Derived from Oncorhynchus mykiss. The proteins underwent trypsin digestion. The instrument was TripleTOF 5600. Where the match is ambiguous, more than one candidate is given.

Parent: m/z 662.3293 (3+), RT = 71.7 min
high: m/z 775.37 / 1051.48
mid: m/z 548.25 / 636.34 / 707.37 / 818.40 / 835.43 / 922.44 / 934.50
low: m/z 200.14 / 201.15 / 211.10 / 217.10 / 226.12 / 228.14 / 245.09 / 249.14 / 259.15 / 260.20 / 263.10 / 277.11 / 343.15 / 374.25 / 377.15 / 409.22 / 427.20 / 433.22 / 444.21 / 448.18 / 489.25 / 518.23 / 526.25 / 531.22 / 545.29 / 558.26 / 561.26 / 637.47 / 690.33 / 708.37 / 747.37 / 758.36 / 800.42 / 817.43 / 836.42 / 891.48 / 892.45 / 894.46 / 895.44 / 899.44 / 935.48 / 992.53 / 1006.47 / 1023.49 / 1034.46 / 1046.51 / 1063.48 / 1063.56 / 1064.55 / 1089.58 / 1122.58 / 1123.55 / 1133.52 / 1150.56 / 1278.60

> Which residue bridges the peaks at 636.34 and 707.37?
The observed gap, 71.03, agrees with the residue mass of alanine (A), 71.04.

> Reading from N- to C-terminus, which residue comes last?
Lysine [K].

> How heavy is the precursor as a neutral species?
1983.966 Da, obtained as 3 × (m/z − 1.00728).

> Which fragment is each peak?
  260.20 y2 +LK
  374.25 y3 +N
  636.34 y5 +FD
  707.37 y6 +A
  835.43 y7 +Q
  934.50 y8 +V
  433.22 b3 +RFE
  548.25 b4 +D
  775.37 b6 +LN
  922.44 b7 +F
  1051.48 b8 +E
  526.25 b8²⁺
  1150.56 b9 +V
  1278.60 b10 +Q
  817.43 y7-H2O
  818.40 y7-NH3
  409.22 y7-H2O²⁺
  1046.51 y9-NH3
  531.22 b4-NH3
  758.36 b6-NH3
  1034.46 b8-NH3
  1133.52 b9-NH3
  1023.49 a8

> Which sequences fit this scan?
1) RFEDLNFEVQAFDNLK | 0.99

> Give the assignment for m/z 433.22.
The peak at m/z 433.22 is the ion b3, which here means the first 3 residues (RFE), charge 1+.

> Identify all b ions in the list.
b3, b4, b6, b7, b8, b9 and b10.

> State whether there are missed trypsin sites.
1 left uncut: after R1.